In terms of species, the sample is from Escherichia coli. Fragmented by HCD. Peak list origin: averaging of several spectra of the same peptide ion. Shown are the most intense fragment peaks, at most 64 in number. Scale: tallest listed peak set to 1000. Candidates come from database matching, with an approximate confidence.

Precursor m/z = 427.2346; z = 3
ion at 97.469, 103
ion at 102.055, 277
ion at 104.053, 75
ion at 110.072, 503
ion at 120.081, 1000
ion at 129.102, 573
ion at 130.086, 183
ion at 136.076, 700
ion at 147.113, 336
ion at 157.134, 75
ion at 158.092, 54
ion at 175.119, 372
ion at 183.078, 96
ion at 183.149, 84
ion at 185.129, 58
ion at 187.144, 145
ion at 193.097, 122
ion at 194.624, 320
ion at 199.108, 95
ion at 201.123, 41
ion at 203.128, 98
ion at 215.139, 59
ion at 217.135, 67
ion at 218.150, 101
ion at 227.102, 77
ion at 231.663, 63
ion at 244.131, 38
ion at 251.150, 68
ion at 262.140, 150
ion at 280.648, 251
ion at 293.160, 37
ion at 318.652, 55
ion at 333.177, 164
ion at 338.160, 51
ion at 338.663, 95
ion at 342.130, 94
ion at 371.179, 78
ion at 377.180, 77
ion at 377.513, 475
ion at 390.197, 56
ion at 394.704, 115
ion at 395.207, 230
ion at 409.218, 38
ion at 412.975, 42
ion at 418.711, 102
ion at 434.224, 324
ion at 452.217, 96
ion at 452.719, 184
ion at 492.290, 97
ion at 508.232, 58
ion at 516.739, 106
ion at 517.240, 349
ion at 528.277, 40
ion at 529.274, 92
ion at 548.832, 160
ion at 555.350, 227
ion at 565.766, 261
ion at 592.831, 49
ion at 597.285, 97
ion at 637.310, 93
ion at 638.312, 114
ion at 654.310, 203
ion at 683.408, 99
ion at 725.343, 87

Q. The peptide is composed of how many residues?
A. 12 residues.

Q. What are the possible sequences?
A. KLLAEAGYTADK, firm

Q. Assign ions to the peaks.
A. {"102.055": "immonium E", "129.102": "y1-H2O", "130.086": "y1-NH3", "136.076": "immonium Y", "147.113": "y1", "244.131": "y2-H2O", "262.140": "y2", "318.652": "y6-H2O++", "333.177": "y3", "434.224": "y4", "555.350": "b5", "597.285": "y5", "654.310": "y6", "683.408": "b7", "725.343": "y7"}

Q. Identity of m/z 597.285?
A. The annotation at m/z 597.285 is y5, which stands for the last 5 residues (YTADK), charge 1+.